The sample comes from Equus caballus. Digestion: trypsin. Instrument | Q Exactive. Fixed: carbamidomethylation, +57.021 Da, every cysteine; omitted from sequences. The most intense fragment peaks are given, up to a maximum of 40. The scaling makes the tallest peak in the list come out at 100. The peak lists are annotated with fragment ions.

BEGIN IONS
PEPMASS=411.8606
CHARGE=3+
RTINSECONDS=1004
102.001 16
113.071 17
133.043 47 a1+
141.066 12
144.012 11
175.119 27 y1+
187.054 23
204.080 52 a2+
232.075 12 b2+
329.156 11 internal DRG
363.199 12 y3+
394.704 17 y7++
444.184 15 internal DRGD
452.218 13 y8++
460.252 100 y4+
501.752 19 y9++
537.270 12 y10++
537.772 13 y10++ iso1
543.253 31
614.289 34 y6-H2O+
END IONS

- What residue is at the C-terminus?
  That is arginine (R).

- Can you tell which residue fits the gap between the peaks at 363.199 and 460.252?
  The gap comes to 97.053. The residue that fits is proline (P), residue mass 97.053.

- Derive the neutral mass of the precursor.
  Subtract 1.00728 from the m/z and multiply the result by 3: 1232.560 Da.

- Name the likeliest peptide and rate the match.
  CAVDRGDPSTR (0.99)

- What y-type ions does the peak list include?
  y1, y3, y4, y7, y8, y9 and y10.

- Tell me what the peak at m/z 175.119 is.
  Peak m/z 175.119 -> y1+: the last residue (R), charge 1+.